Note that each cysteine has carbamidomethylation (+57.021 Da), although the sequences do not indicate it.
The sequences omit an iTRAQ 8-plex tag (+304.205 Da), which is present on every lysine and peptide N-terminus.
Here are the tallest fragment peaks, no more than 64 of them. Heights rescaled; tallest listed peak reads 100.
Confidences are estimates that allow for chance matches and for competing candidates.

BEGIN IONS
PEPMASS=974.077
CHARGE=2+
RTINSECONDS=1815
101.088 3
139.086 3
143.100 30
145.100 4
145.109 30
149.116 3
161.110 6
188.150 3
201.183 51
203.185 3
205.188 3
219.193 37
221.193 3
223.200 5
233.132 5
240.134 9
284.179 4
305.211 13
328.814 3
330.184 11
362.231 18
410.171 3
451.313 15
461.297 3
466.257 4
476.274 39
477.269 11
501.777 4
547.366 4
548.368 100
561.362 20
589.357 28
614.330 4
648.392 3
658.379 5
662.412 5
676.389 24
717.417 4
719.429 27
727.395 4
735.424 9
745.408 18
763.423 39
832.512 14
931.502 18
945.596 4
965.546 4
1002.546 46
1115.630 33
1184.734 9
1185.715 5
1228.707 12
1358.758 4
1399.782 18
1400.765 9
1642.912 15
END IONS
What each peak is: y1 +K 451.313 | y2 +P 548.368 | y3 +N 662.412 | y4 +G 719.429 | y5 +I 832.512 | y6 +I 945.596 | y9 +PAA 1184.734 | b1 +G 362.231 | b2 +N 476.274 | b3 +L 589.357 | b4 +S 676.389 | b5 +S 763.423 | b7 +PA 931.502 | b8 +A 1002.546 | b9 +I 1115.630 | b10 +I 1228.707 | b12 +GN 1399.782 | b4-H2O 658.379 | b5-H2O 745.408 | a3 561.362 | a4 648.392 | a5 735.424 | p-NH3 2+ 965.546 | internal PAA 240.134 | whole tag 305.211
Sequence: GNLSSPAAIIGNPK - 99%
Mods: only the fixed ones
Chemical formula: C72[13C]14H147N23[15N]2O25
Calculated monoisotopic mass: 1946.1410 Da
Share of listed intensity explained: 65%
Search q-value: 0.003
Protein's organism: Ctenopharyngodon idella
Precursor neutral mass: 1946.139 Da
Cleavage: one end was not made by the enzyme
Order not fixed by the main ion series: P6-A7

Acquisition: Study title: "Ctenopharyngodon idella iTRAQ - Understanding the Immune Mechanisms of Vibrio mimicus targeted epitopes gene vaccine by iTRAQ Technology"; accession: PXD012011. Source organism: Ctenopharyngodon idella. Enzyme: trypsin. Recorded on Q Exactive.